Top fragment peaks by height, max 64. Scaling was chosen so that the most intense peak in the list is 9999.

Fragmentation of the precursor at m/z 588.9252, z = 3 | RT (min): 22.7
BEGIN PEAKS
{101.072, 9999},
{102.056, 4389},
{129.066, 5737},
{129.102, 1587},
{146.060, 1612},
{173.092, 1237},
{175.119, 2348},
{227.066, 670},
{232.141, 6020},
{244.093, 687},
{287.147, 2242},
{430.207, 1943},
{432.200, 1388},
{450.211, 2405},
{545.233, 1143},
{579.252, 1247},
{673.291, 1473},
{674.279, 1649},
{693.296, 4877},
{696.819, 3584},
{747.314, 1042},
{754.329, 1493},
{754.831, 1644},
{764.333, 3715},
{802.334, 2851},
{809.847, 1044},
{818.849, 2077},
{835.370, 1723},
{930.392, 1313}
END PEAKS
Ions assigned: 175.119 [y1 +R]; 232.141 [y2 +G]; 450.211 [y3 +W(+31.99)]; 579.252 [y4 +E]; 693.296 [y5 +N]; 764.333 [y6 +A]; 835.370 [y7 +A]; 696.819 [y12²⁺]; 754.329 [y13²⁺ +D]; 818.849 [y14²⁺ +E]; 129.066 [b2 +GA]; 802.334 [b8]; 930.392 [b9 +Q]; 432.200 [y3-H2O]; 747.314 [y6-NH3]; 809.847 [y14-H2O²⁺]; 101.072 [a2]; 244.093 [int(DQ)]; 430.207 [int(DSRA)]; 102.056 [immonium E]; 754.831 [y13²⁺ 13C]
Proposed peptides:
- GAEDSRADQAANEW(+31.99)GR 90%
PTMs: dioxidation on W14; Matched intensity: 84%; Bond coverage: 11 of 15; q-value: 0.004; Order taken from the database: G1-A2, S5-D8

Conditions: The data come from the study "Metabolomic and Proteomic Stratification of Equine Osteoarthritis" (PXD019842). The specimen is from Equus caballus. Synovial fluid from horses with varying osteoarthritis severity was analysed by label-free proteomics, both native and after ProteoMiner depletion. The study aims to find protein markers that stratify osteoarthritis severity. The sample: material: synovial fluid; extract: ProteoMiner depleted. Cleavage enzyme: trypsin. Measurements were performed with Q Exactive as the instrument.